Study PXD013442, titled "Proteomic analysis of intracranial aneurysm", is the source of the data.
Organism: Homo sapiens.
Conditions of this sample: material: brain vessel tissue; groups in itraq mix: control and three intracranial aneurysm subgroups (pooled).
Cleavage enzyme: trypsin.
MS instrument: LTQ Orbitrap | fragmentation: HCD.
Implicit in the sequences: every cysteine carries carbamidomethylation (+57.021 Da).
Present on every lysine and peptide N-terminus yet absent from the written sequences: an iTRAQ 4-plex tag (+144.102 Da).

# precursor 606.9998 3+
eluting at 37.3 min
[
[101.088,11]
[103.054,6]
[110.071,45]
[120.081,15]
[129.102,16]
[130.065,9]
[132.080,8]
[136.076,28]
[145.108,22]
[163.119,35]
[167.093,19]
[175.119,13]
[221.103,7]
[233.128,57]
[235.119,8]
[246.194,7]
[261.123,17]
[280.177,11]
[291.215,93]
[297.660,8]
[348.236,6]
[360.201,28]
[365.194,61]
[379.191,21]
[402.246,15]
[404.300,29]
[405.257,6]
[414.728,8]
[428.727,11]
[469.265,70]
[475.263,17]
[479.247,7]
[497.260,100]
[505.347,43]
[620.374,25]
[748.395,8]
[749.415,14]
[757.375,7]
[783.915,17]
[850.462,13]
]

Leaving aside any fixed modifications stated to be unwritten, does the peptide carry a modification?
No, none to report.

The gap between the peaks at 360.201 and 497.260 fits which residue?
Observed 137.059, residue mass 137.059, matched to histidine (H).

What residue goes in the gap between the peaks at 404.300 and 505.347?
It works out to 101.047, which fits threonine (T) (residue mass 101.048).

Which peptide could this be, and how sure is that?
* SQHPYVLTEDTLK 0.99

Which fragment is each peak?
291.215 -> y1, 404.300 -> y2, 505.347 -> y3, 620.374 -> y4, 749.415 -> y5, 850.462 -> y6, 360.201 -> b2, 497.260 -> b3, 297.660 -> b4^2, 757.375 -> b5, 379.191 -> b5^2, 428.727 -> b6^2, 479.247 -> b3-H2O, 469.265 -> a3, 233.128 -> int(PY-CO), 235.119 -> int(HP), 261.123 -> int(PY), 110.071 -> Imm-H, 136.076 -> Imm-Y, 145.108 -> cleaved tag

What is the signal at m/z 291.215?
m/z 291.215 is due to y1, that is, the last residue (K), charge 1+.

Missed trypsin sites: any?
Missed sites: 0.

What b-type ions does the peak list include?
b2, b3, b4, b5 and b6.

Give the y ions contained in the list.
y1, y2, y3, y4, y5 and y6.